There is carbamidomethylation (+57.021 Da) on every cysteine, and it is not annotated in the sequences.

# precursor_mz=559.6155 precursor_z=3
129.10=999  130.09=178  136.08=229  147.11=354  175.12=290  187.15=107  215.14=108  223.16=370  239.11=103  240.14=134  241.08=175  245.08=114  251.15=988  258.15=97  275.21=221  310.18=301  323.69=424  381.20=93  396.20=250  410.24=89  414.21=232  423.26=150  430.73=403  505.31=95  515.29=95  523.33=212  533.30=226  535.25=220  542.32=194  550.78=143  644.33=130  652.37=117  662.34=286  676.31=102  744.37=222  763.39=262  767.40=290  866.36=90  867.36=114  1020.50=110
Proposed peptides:
1. EGLKLEDETEEEKK: 90%
Modified residues: none; Backbone bonds with an ion: 5 of 13; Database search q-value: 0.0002; Residues whose order the peaks leave open: E1-E8
What each peak is: 129.10 (y1-H2O) | 130.09 (y1-NH3) | 147.11 (y1) | 258.15 (y4-H2O++) | 275.21 (y2) | 410.24 (b4-H2O) | 515.29 (y4-H2O) | 523.33 (b5-H2O) | 533.30 (y4) | 644.33 (y5-H2O) | 652.37 (b6-H2O) | 662.34 (y5) | 763.39 (y6) | 767.40 (b7-H2O)

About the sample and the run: Origin (species): Arabidopsis thaliana. Sample conditions: strain: Col-0; genotype: wild type; material: seedlings (cotyledons); treatment: none (no lincomycin); time: 6 days after sowing; extract: soluble protein fraction. Peptides were generated by digestion with trypsin. The measurements were made on Q Exactive.